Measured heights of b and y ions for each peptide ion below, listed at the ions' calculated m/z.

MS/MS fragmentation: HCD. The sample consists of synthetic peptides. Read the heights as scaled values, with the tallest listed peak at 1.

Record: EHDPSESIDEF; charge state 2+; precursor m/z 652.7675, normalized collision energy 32
{166.09, 1.00} = y1
{267.11, 0.28} = b2
{295.13, 0.07} = y2
{382.14, 0.70} = b3
{391.65, 0.06} = b7(2+)
{410.16, 0.06} = y3
{505.71, 0.04} = b9(2+)
{566.22, 0.11} = b5
{610.27, 0.03} = y5
{695.26, 0.37} = b6
{782.30, 0.65} = b7
{895.38, 0.22} = b8
{1010.41, 0.45} = b9
{1139.45, 0.22} = b10

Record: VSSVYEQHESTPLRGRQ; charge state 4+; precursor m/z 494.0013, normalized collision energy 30
{147.08, 0.11} = y1
{187.11, 0.29} = b2
{274.14, 0.07} = b3
{360.20, 0.01} = y3
{363.72, 0.02} = y6(2+)
{394.21, 0.03} = y10(3+)
{414.25, 0.02} = y7(2+)
{436.90, 0.03} = y11(3+)
{457.76, 0.14} = y8(2+)
{479.91, 0.09} = y12(3+)
{522.28, 0.23} = y9(2+)
{530.24, 0.02} = b9(2+)
{534.27, 1.00} = y13(3+)
{567.29, 0.31} = y14(3+)
{590.81, 0.53} = y10(2+)
{596.30, 0.66} = y15(3+)
{625.31, 0.77} = y16(3+)
{654.84, 0.49} = y11(2+)
{719.36, 0.61} = y12(2+)
{793.37, 0.03} = b7
{800.89, 0.98} = y13(2+)
{850.43, 0.11} = y14(2+)
{893.95, 0.02} = y15(2+)

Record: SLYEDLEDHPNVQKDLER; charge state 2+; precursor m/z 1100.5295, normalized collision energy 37
{175.12, 0.17} = y1
{201.12, 0.12} = b2
{364.19, 0.09} = b3
{417.25, 0.24} = y3
{493.23, 0.02} = b4
{532.27, 0.10} = y4
{608.26, 0.08} = b5
{618.33, 0.08} = y10(2+)
{660.37, 0.11} = y5
{788.43, 0.07} = y6
{796.90, 0.08} = y13(2+)
{887.49, 0.07} = y7
{1000.47, 0.04} = y16(2+)
{1001.54, 0.10} = y8
{1098.59, 1.00} = y9
{1102.47, 0.08} = b9
{1235.65, 0.32} = y10
{1350.68, 0.11} = y11
{1479.72, 0.04} = y12